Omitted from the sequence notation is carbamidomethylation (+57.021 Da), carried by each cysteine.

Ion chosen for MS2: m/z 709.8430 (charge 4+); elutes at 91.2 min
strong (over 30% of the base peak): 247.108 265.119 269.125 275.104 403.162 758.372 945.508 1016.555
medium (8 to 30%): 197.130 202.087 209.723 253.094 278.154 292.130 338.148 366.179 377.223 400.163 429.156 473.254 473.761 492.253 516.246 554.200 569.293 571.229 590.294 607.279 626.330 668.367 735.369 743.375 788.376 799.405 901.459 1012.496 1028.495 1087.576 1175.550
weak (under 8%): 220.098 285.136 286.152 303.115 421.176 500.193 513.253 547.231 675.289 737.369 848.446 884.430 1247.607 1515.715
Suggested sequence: EYQIIDHFFQPGNCAAPLKDDVMK
Confidence: near certain, 99%
Also possible: n/a
Mods: only the fixed ones
Calculated mass: 2835.3360 Da
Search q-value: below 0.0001
Source protein: Small ribosomal subunit protein uS5 (BN1205_106930, B9PZF2)
Location: 67-90
Organism: Toxoplasma gondii
Observed mass: 2835.343 Da
Order not fixed by the main ion series: E1-Q3, I4-Q10, P11-N13, M23-K24
Ion assignments: 253.094 = DH internal, 265.119 = a2, 269.125 = PGN internal, 275.104 = b2-18, 278.154 = y2, 285.136 = HF internal, 292.130 = YQ internal, 303.115 = CAA internal, 366.179 = IDH internal, 377.223 = y3, 400.163 = DHF internal, 403.162 = b3-18, 421.176 = b3, 429.156 = PGNC internal, 473.254 = y8^2, 492.253 = y4, 500.193 = PGNCA internal, 516.246 = b4-18, 547.231 = DHFF internal, 569.293 = PLKDD internal, 571.229 = PGNCAA internal, 607.279 = y5, 668.367 = PLKDDV internal, 735.369 = y6, 758.372 = y14^2, 848.446 = y7, 945.508 = y8, 1016.555 = y9, 1028.495 = b8-18, 1087.576 = y10, 1175.550 = b9-18, 1247.607 = y11, 1515.715 = y14

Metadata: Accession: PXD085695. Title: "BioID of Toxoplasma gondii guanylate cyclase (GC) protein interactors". The sample originates from Toxoplasma gondii RH. Enzymatic digestion was performed using trypsin. MS used: Q Exactive.